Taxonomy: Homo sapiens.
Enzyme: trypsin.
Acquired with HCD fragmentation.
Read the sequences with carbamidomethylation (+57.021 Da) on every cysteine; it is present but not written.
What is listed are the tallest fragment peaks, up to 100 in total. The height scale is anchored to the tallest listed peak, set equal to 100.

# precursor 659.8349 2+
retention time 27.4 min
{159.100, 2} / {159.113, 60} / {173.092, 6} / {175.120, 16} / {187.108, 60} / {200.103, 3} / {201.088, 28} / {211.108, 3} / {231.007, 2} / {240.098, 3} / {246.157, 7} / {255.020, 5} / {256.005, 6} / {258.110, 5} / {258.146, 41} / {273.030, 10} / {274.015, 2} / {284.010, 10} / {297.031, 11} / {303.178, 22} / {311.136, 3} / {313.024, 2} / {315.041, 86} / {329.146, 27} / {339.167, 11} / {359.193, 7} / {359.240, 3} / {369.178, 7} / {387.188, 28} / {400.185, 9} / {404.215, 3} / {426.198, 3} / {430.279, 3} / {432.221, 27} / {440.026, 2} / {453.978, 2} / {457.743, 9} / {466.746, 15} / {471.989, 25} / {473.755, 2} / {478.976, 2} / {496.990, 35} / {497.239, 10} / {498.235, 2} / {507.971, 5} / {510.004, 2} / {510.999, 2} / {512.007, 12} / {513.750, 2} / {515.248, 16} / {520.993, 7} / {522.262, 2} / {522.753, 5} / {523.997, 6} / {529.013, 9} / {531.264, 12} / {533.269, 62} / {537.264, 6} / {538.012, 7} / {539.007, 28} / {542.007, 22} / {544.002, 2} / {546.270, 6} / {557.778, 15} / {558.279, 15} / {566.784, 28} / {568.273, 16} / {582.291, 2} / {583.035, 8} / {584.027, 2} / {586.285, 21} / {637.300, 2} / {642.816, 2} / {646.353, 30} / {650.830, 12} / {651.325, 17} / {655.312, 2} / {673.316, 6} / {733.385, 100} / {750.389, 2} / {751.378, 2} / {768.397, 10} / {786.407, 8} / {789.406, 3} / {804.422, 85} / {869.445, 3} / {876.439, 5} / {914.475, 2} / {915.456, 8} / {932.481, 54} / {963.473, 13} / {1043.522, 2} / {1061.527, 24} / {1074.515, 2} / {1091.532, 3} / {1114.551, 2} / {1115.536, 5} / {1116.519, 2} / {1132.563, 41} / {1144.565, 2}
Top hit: SVAQ(deam)QASLTEQR
Assignment confidence: 0.99
Error: +2.1 ppm; Backbone bonds with an ion: 10 of 11; Protein match: Rap1 GTPase-GDP dissociation stimulator 1 (RAP1GDS1, P52306); Protein positions: 591-602
Peak assignments: 159.113 is a(2) | 173.092 is int(AQ(deam)-CO) | 175.120 is y(1) | 187.108 is b(2) | 200.103 is int(QA) | 201.088 is int(AQ(deam)) | 258.110 is int(Q(deam)Q) | 258.146 is b(3) | 303.178 is y(2) | 329.146 is int(AQ(deam)Q) | 359.193 is a(4) | 369.178 is b(4)-H2O | 387.188 is b(4) | 400.185 is int(AQ(deam)QA) | 432.221 is y(3) | 457.743 is y(8)-H2O 2+ | 466.746 is y(8) 2+ | 497.239 is b(5)-H2O | 515.248 is b(5) | 522.262 is y(9)-H2O 2+ | 522.753 is y(9)-NH3 2+ | 531.264 is y(9) 2+ | 533.269 is y(4) | 557.778 is y(10)-H2O 2+ | 558.279 is y(10)-H2O 2+ isotope | 566.784 is y(10) 2+ | 568.273 is b(6)-H2O | 586.285 is b(6) | 646.353 is y(5) | 650.830 is parent-H2O 2+ | 651.325 is parent-NH3 2+ | 655.312 is b(7)-H2O | 673.316 is b(7) | 733.385 is y(6) | 768.397 is b(8)-H2O | 786.407 is b(8) | 804.422 is y(7) | 869.445 is b(9)-H2O | 914.475 is y(8)-H2O | 915.456 is y(8)-NH3 | 932.481 is y(8) | 1043.522 is y(9)-H2O | 1061.527 is y(9) | 1114.551 is y(10)-H2O | 1115.536 is y(10)-NH3 | 1132.563 is y(10)